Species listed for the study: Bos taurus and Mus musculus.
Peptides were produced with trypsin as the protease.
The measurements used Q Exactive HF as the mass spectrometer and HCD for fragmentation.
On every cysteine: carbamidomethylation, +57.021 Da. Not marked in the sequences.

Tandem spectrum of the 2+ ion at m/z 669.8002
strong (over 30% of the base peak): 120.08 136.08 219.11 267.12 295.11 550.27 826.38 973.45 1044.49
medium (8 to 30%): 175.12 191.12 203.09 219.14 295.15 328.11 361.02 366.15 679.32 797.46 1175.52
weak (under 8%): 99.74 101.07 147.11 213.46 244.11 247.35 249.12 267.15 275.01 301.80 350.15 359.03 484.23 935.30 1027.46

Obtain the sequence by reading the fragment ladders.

With a charge of 2+, the precursor at m/z 669.8002 amounts to 1337.586 Da as a neutral molecule.

y series | from C-terminus | start H2O + H+ (19.018):
y1 175.12: +156.10 = R
y 550.27: +375.15 = an unresolved gap
y 679.32: +129.05 = E
y 826.38: +147.06 = F
y 973.45: +147.07 = F
y 1044.49: +71.04 = A
y 1175.52: +131.03 = M
MH+ - last y ion: 163.07 = Y

In the b series, reading runs from the N-terminus and begins at a proton (1.007):
b2 295.11: +294.10 = tentatively F + M(+15.99), or M + Y, order unknown
b3 366.15: +71.04 = A

So far the sequence reads YMAFFE(375.15 Da)R, with masses in place of the unread parts.

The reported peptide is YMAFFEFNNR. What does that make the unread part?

FNN weighs 375.154, for the gap of 375.15.
The peptide's calculated mass is 1337.586 Da.

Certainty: high
Peak identities:
| m/z | ion |
|---|---|
| 175.12 | y1 |
| 550.27 | y4 |
| 679.32 | y5 |
| 826.38 | y6 |
| 973.45 | y7 |
| 1044.49 | y8 |
| 1175.52 | y9 |
| 295.11 | b2 |
| 366.15 | b3 |
| 1027.46 | y8-NH3 |
| 267.12 | a2 |
| 191.12 | int. AF-CO |
| 203.09 | int. MA |
| 219.11 | int. AF |
| 267.15 | int. FF-CO |
| 295.15 | int. FF |
| 350.15 | int. MAF |
| 120.08 | Imm-F |
| 136.08 | Imm-Y |